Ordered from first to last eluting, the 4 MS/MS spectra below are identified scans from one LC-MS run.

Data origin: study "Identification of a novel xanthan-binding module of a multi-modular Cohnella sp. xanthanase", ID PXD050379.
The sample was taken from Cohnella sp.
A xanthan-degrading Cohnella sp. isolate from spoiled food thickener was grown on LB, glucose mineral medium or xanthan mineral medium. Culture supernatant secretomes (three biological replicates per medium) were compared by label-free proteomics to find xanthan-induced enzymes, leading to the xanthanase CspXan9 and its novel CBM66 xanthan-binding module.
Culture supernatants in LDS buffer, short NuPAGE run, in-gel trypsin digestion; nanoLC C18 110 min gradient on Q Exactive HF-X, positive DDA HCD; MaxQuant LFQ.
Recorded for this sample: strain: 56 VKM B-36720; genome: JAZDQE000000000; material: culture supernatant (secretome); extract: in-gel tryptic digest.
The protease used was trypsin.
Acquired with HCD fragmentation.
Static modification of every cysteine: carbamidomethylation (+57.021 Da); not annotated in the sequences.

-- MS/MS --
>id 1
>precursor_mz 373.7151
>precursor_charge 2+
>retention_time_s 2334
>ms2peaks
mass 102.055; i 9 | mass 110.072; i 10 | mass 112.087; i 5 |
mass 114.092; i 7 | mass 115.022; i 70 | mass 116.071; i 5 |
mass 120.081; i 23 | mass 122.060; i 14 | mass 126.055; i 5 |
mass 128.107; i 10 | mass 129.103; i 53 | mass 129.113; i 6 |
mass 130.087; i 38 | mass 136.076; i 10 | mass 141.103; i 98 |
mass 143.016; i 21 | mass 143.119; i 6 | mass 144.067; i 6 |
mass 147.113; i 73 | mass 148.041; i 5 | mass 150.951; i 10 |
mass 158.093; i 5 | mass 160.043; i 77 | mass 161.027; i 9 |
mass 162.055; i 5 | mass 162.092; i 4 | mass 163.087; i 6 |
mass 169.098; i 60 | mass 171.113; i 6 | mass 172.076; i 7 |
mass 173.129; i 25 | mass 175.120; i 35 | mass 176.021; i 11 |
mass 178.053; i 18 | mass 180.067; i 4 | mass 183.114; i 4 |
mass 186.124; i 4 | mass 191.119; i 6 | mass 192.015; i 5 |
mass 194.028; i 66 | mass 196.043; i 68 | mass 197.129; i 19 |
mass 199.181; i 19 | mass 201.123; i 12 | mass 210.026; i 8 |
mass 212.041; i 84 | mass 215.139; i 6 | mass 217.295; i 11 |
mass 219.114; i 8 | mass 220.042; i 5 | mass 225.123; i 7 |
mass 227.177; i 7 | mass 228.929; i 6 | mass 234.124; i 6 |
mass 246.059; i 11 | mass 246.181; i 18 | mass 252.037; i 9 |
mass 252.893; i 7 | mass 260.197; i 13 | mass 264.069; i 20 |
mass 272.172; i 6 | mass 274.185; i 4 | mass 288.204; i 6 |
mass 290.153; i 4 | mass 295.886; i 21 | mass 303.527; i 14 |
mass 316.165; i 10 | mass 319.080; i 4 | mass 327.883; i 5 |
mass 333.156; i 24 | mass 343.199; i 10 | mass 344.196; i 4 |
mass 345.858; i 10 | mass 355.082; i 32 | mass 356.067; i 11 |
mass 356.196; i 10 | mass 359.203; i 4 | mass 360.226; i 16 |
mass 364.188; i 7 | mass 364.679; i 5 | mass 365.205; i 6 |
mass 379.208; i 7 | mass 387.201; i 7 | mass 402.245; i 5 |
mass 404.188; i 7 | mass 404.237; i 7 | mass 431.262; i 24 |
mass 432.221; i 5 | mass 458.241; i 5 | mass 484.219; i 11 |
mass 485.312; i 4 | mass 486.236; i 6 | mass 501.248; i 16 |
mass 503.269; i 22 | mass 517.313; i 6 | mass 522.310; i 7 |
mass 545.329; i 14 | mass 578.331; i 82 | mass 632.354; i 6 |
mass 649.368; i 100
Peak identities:
* 147.113 = y1 +K
* 246.181 = y2 +V
* 360.226 = y3 +N
* 431.262 = y4 +A
* 578.331 = y5 +F
* 649.368 = y6 +A
* 169.098 = b2 +PA
* 316.165 = b3 +F
* 387.201 = b4 +A
* 501.248 = b5 +N
* 129.103 = y1-H2O
* 130.087 = y1-NH3
* 343.199 = y3-NH3
* 484.219 = b5-NH3
* 141.103 = a2
* 365.205 = precursor-NH3++
* 290.153 = int AFA
* 333.156 = int FAN
* 120.081 = immonium F
ID: PAFANVK
Match probability: 99%
Intensity explained: 39%
From protein: Peptide ABC transporter substrate-binding protein (KB449_21935, A0ABT6TL90)
Residues: 328-334

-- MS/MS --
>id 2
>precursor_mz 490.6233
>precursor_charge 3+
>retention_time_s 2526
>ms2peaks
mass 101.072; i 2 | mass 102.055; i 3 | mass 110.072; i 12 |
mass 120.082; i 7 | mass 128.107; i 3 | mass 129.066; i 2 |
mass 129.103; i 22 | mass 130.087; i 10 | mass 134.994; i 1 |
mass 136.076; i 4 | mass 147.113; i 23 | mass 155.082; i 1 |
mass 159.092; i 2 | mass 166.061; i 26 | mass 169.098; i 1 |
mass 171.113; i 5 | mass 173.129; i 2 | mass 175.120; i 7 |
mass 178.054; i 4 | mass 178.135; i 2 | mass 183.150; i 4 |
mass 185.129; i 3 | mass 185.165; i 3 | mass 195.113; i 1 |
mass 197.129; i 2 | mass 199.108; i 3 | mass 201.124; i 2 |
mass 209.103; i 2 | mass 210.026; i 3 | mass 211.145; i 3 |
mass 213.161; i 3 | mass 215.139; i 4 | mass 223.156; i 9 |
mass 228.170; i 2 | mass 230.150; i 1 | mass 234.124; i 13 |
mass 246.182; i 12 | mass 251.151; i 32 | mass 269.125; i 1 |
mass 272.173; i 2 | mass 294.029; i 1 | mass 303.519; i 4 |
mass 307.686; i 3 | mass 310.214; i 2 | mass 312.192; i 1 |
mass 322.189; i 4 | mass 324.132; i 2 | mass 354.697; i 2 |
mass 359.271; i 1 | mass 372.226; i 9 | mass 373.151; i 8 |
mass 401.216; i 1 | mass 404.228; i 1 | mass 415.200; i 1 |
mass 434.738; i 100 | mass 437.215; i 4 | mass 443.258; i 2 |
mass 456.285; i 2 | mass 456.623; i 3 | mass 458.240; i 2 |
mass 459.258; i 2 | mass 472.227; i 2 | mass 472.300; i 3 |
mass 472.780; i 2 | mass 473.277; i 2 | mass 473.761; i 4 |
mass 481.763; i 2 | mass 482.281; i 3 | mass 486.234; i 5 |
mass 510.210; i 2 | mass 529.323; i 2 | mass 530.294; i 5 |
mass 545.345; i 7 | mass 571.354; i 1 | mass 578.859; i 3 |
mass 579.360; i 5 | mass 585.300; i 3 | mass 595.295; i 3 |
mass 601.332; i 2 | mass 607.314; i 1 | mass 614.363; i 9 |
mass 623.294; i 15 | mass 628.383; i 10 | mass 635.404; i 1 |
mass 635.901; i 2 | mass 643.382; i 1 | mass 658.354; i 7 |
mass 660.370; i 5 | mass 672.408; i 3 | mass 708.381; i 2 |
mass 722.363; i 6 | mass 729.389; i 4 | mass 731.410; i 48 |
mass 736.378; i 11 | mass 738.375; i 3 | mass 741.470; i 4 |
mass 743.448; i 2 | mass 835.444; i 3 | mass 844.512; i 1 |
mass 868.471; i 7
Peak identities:
* 147.113 = y1 +K
* 251.151 = b2 +IH
* 322.189 = b3 +A
* 437.215 = b4 +D
* 623.294 = b5 +W
* 736.378 = b6 +I
* 835.444 = b7 +V
* 129.103 = y1-H2O
* 130.087 = y1-NH3
* 473.761 = b8-NH3++
* 223.156 = a2
* 708.381 = a6
* 324.132 = int HAD
* 373.151 = int ADW
* 415.200 = int DWI
* 486.234 = int ADWI
* 510.210 = int HADW
* 101.072 = immonium Q
* 110.072 = immonium H
* 159.092 = immonium W
ID: IHADWIVKTKQK isolated at M+3
Match probability: 85%
Competing matches: IHADWIVKTKQ[Deamidated]K isolated at M+2 (confidence 10%)
Either deamidation, or the instrument picked a heavier isotope.
Intensity explained: 29%
From protein: ATP-dependent Clp protease proteolytic subunit (clpP, A0A3D9KN75)
Residues: 137-148

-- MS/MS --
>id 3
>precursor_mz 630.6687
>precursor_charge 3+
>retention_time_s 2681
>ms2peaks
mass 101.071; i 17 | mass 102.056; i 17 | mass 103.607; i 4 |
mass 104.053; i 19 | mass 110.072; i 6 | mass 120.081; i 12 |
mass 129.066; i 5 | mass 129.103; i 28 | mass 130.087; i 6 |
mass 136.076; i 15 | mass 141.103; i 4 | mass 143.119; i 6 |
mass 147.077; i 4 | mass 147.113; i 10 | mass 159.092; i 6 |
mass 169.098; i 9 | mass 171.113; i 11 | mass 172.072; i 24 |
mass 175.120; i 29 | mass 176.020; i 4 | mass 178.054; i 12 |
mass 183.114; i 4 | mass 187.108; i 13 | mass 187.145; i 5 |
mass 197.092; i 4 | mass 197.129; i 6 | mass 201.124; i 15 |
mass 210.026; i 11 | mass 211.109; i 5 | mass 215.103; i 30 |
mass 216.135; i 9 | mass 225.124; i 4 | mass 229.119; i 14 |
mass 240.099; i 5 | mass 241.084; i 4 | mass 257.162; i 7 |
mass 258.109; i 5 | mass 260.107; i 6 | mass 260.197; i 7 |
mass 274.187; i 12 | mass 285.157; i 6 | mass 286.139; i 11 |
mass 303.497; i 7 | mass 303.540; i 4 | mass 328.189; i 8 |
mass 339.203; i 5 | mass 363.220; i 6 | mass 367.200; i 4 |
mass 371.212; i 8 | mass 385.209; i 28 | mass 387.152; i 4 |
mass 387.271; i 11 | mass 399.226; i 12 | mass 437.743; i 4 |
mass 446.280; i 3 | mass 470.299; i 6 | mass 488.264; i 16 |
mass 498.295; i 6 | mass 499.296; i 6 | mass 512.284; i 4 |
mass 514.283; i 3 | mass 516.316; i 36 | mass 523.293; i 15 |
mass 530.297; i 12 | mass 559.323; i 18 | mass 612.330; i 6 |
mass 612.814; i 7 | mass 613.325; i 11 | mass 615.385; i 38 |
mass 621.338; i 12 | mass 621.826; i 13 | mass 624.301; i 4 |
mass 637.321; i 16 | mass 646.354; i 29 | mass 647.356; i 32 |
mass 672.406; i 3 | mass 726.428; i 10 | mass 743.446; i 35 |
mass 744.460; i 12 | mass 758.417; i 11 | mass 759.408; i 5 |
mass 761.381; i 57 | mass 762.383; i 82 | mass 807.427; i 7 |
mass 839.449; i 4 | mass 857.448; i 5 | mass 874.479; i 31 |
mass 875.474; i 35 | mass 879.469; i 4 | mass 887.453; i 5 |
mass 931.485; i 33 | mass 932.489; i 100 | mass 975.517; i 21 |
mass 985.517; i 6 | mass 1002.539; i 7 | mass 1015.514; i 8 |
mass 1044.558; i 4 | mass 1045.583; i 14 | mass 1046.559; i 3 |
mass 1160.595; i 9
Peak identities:
* 175.120 = y1 +R
* 274.187 = y2 +V
* 387.271 = y3 +I
* 516.316 = y4 +E
* 615.385 = y5 +V
* 743.446 = y6 +Q
* 874.479 = y7 +M
* 437.743 = y7++
* 1002.539 = y8 +Q
* 216.135 = b2 +SK
* 530.297 = b5 +QSV
* 758.417 = b7 +VE
* 887.453 = b8 +E
* 1015.514 = b9 +Q
* 257.162 = y2-NH3
* 498.295 = y4-H2O
* 499.296 = y4-NH3
* 726.428 = y6-NH3
* 363.220 = y6-H2O++
* 857.448 = y7-NH3
* 985.517 = y8-NH3
* 512.284 = b5-H2O
* 612.330 = b6-NH3
* 328.189 = int VVE
* 387.152 = int EEQ
* 101.071 = immonium Q
* 102.056 = immonium E
* 104.053 = immonium M
ID: SKQSVVEEQMQVEIVR isolated at M+1
Match probability: 99%
Intensity explained: 28%
From protein: Flotillin family protein (KB449_15910, A0ABT6TI35)
Residues: 282-297

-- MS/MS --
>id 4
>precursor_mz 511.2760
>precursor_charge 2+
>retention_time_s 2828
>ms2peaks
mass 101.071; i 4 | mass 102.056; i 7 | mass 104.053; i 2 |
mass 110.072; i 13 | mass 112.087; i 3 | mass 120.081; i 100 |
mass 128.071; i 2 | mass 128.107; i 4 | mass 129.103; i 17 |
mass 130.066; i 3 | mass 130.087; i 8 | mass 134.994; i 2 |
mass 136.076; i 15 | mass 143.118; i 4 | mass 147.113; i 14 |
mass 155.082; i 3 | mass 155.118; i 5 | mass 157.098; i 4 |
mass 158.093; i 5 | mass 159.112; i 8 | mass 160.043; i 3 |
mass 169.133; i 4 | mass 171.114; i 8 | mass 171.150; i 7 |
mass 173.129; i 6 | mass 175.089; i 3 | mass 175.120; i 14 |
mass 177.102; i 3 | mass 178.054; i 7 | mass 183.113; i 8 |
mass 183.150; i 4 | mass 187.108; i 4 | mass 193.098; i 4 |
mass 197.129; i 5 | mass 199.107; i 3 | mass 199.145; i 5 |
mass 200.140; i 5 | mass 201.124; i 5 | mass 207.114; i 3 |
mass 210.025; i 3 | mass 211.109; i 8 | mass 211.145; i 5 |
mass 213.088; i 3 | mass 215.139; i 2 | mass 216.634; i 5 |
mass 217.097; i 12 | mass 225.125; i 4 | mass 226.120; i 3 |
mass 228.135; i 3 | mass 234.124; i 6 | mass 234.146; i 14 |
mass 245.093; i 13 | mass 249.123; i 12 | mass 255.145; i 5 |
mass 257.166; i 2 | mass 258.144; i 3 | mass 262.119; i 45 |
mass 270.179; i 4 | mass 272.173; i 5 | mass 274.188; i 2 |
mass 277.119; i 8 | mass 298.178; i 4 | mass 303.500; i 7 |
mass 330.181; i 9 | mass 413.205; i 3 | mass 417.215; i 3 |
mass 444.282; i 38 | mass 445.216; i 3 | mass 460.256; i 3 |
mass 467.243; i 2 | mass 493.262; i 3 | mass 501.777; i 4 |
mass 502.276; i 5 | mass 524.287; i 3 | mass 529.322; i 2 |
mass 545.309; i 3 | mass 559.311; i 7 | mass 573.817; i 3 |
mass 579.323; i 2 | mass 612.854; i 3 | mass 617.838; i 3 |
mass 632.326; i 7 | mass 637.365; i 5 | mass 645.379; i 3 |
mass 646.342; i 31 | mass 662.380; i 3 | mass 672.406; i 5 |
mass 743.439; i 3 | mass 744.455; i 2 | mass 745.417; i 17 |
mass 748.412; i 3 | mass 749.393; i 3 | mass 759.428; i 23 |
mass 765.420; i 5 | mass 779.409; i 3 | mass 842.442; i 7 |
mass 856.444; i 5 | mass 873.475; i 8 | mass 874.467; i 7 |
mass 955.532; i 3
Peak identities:
* 147.113 = y1 +K
* 234.146 = y2 +S
* 444.282 = y4 +PI
* 559.311 = y5 +D
* 646.342 = y6 +S
* 759.428 = y7 +I
* 873.475 = y8 +N
* 262.119 = b2 +FN
* 129.103 = y1-H2O
* 130.087 = y1-NH3
* 856.444 = y8-NH3
* 245.093 = b2-NH3
* 234.124 = a2
* 173.129 = int IS-CO
* 183.113 = int IS-H2O
* 183.150 = int PI-CO
* 200.140 = int NI-CO
* 201.124 = int IS
* 211.145 = int PI
* 213.088 = int DP
* 228.135 = int NI
* 298.178 = int PIS
* 413.205 = int ISDP
* 120.081 = immonium F
ID: FNISDPISK isolated at M+1
Match probability: 99%
Intensity explained: 50%
From protein: 3-isopropylmalate dehydratase large subunit (leuC, A0ABT6TGW5)
Residues: 72-80